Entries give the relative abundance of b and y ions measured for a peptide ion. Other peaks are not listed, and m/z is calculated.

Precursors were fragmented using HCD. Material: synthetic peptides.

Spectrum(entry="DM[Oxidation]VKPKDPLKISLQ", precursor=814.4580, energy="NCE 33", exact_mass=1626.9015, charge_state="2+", peaks=[
    (147.076,480,"y1"),
    (260.160,170,"y2"),
    (263.070,999,"b2"),
    (347.193,50,"y3"),
    (362.138,300,"b3"),
    (460.277,50,"y4"),
    (464.234,30,"b8^2"),
    (520.776,30,"b9^2"),
    (569.845,30,"y10^2"),
    (584.823,120,"b10^2"),
    (588.372,100,"y5"),
    (633.893,40,"y11^2"),
    (641.365,120,"b11^2"),
    (683.427,10,"y12^2"),
    (684.881,110,"b12^2"),
    (715.381,30,"b6"),
    (741.423,120,"b13^2"),
    (756.945,30,"y13^2"),
    (798.508,170,"y7"),
    (830.408,130,"b7"),
    (913.535,30,"y8"),
    (1040.544,50,"b9"),
    (1138.683,210,"y10"),
    (1168.639,20,"b10"),
    (1266.778,20,"y11")
])

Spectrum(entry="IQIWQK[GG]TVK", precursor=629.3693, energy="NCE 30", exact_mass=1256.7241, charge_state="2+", peaks=[
    (147.113,90,"y1"),
    (242.150,999,"b2"),
    (246.181,40,"y2"),
    (347.229,70,"y3"),
    (355.234,150,"b3"),
    (452.256,70,"y6^2"),
    (508.798,60,"y7^2"),
    (541.313,30,"b4"),
    (572.827,100,"y8^2"),
    (589.367,170,"y4"),
    (669.372,10,"b5"),
    (717.425,250,"y5"),
    (903.505,809,"y6"),
    (1016.589,999,"y7"),
    (1144.647,70,"y8")
])

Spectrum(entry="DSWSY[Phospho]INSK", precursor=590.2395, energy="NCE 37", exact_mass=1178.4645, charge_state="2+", peaks=[
    (147.113,180,"y1"),
    (203.066,80,"b2"),
    (234.145,240,"y2"),
    (348.188,430,"y3"),
    (461.272,260,"y4"),
    (704.302,270,"y5"),
    (791.333,999,"y6"),
    (977.413,100,"y7")
])

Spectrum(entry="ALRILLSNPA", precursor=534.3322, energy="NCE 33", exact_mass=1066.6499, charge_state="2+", peaks=[
    (185.128,20,"b2"),
    (187.108,999,"y2"),
    (301.151,30,"y3"),
    (341.230,30,"b3"),
    (454.314,10,"b4"),
    (567.398,100,"b5"),
    (680.482,110,"b6"),
    (767.514,110,"b7"),
    (881.557,649,"b8")
])

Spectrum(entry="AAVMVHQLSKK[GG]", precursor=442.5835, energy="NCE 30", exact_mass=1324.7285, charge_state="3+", peaks=[
    (143.081,420,"b2"),
    (242.150,120,"b3"),
    (261.156,300,"y1"),
    (373.190,10,"b4"),
    (389.251,120,"y2"),
    (427.746,999,"y6^2"),
    (476.283,260,"y3"),
    (477.280,420,"y7^2"),
    (542.800,699,"y8^2"),
    (589.367,290,"y4"),
    (592.334,879,"y9^2"),
    (609.318,40,"b6"),
    (627.853,300,"y10^2"),
    (717.425,260,"y5"),
    (854.484,310,"y6"),
    (953.553,90,"y7"),
    (1084.593,30,"y8")
])

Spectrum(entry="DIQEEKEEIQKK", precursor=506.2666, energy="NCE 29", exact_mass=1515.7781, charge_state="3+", peaks=[
    (147.113,150,"y1"),
    (229.118,219,"b2"),
    (258.679,27,"y4^2"),
    (275.208,110,"y2"),
    (357.177,41,"b3"),
    (403.266,68,"y3"),
    (451.769,96,"y7^2"),
    (516.350,55,"y4"),
    (580.812,329,"y9^2"),
    (644.841,999,"y10^2"),
    (701.383,27,"y11^2"),
    (774.436,96,"y6"),
    (902.531,41,"y7"),
    (1001.442,27,"b8"),
    (1031.573,41,"y8")
])

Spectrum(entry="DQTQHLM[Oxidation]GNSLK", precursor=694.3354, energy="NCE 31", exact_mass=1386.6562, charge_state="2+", peaks=[
    (147.113,619,"y1"),
    (244.093,999,"b2"),
    (260.197,285,"y2"),
    (345.140,238,"b3"),
    (347.229,166,"y3"),
    (458.239,357,"y8^2"),
    (518.293,380,"y5"),
    (572.793,452,"y10^2"),
    (610.258,333,"b5"),
    (636.822,166,"y11^2"),
    (665.329,238,"y6"),
    (723.342,166,"b6"),
    (778.413,380,"y7"),
    (915.472,690,"y8"),
    (1043.530,143,"y9"),
    (1128.474,190,"b10"),
    (1144.578,214,"y10")
])

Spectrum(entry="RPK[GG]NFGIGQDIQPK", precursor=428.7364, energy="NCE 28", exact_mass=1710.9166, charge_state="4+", peaks=[
    (147.113,180,"y1"),
    (243.158,30,"y4^2"),
    (244.166,999,"y2"),
    (248.653,30,"b3^2"),
    (253.142,20,"b5^3"),
    (254.161,210,"b2"),
    (272.149,40,"b6^3"),
    (300.671,20,"y5^2"),
    (305.675,60,"b4^2"),
    (364.701,30,"y6^2"),
    (372.224,290,"y3"),
    (379.209,120,"b5^2"),
    (407.720,330,"b6^2"),
    (464.262,260,"b7^2"),
    (485.308,350,"y4"),
    (492.772,150,"b8^2"),
    (496.299,100,"b3"),
    (556.802,80,"b9^2"),
    (600.335,829,"y5"),
    (610.342,190,"b4"),
    (614.315,270,"b10^2"),
    (728.394,90,"y6"),
    (757.410,140,"b5"),
    (785.415,210,"y7"),
    (814.432,440,"b6"),
    (927.516,240,"b7"),
    (984.537,50,"b8")
])

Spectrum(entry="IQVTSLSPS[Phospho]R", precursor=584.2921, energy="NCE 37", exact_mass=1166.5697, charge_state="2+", peaks=[
    (175.119,160,"y1"),
    (242.150,999,"b2"),
    (439.170,20,"y3"),
    (442.266,20,"b4"),
    (526.202,40,"y4"),
    (639.286,20,"y5"),
    (726.318,50,"y6"),
    (827.366,80,"y7"),
    (926.434,90,"y8")
])

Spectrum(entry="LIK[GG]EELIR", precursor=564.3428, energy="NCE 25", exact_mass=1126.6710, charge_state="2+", peaks=[
    (175.119,180,"y1"),
    (227.175,300,"b2"),
    (288.203,80,"y2"),
    (401.287,90,"y3"),
    (451.259,779,"y6^2"),
    (469.313,230,"b3"),
    (507.801,490,"y7^2"),
    (530.330,140,"y4"),
    (598.356,50,"b4"),
    (659.372,519,"y5"),
    (727.398,50,"b5"),
    (840.483,70,"b6"),
    (901.510,999,"y6"),
    (953.567,130,"b7"),
    (1014.594,50,"y7")
])

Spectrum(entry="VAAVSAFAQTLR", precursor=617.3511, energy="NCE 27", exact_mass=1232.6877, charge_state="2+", peaks=[
    (171.113,290,"b2"),
    (175.119,30,"y1"),
    (242.150,529,"b3"),
    (288.203,20,"y2"),
    (341.218,110,"b4"),
    (389.251,50,"y3"),
    (428.250,30,"b5"),
    (447.246,20,"y8^2"),
    (496.780,20,"y9^2"),
    (499.287,40,"b6"),
    (517.309,80,"y4"),
    (532.298,10,"y10^2"),
    (588.346,200,"y5"),
    (646.356,10,"b7"),
    (735.415,350,"y6"),
    (806.452,270,"y7"),
    (893.484,999,"y8"),
    (992.552,190,"y9"),
    (1063.589,200,"y10"),
    (1134.627,40,"y11")
])

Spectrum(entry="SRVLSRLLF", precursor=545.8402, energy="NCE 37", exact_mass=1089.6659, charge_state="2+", peaks=[
    (166.086,589,"y1"),
    (244.140,256,"b2"),
    (279.170,205,"y2"),
    (343.209,51,"b3"),
    (350.217,717,"b6^2"),
    (406.759,205,"b7^2"),
    (456.293,256,"b4"),
    (463.301,282,"b8^2"),
    (502.324,77,"y8^2"),
    (543.325,102,"b5"),
    (548.355,77,"y4"),
    (635.388,359,"y5"),
    (748.472,615,"y6"),
    (847.540,999,"y7")
])

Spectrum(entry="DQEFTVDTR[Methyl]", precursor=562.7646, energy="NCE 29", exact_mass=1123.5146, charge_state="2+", peaks=[
    (189.135,150,"y1"),
    (244.093,729,"b2"),
    (290.182,240,"y2"),
    (373.135,370,"b3"),
    (405.209,230,"y3"),
    (504.278,320,"y4"),
    (605.325,819,"y5"),
    (752.394,919,"y6"),
    (881.436,999,"y7")
])